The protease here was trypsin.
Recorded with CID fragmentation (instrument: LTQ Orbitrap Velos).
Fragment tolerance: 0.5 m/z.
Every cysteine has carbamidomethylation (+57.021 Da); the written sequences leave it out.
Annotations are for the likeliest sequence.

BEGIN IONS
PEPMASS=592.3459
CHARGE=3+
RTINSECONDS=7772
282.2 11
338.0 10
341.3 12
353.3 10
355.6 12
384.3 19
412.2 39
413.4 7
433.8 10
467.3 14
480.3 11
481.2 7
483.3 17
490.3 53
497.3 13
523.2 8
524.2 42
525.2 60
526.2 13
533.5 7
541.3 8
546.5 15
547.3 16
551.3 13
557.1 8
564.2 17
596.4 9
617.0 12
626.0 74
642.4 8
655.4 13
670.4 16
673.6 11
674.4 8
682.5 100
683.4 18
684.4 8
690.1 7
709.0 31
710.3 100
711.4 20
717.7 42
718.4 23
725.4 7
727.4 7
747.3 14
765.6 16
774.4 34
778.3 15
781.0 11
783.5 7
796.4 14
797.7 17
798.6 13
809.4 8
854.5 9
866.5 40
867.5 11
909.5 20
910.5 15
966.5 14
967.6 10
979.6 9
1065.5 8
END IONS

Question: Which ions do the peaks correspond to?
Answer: y2 (282.2), b4 (341.3), y3 (353.3), b5 (412.2), b5 13C (413.4), y9^2 (433.8), y4 (467.3), y10^2 (490.3), a6 (497.3), y5 (524.2), b6 (525.2), b6 13C (526.2), b12^2 (533.5), y11^2 (547.3), y6-17 (564.2), b7 (596.4), y13^2 (626.0), a8 or b15^2 (655.4), y14^2 (682.5), y15-18^2 (709.0), y7 (710.3), y7 13C (711.4), y15^2 (717.7), b17^2 (747.3), y16-18^2 (765.6), y16^2 (774.4), b9 (796.4), y8 (809.4), y9 (866.5), y9 13C (867.5), b10 (909.5), b10 13C (910.5), b11 (966.5), b11 13C (967.6), y10 (979.6), b12 (1065.5)

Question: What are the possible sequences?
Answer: GGILAIASLIGVEGGNATR[Label:13C(6)]
Estimated confidence: firm

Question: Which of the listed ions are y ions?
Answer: y2, y3, y4, y5, y7, y8, y9, y10, y11, y13, y14, y15 and y16.

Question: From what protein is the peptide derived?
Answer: Serine/threonine-protein kinase mTOR (MTOR, P42345), residues 85 to 103.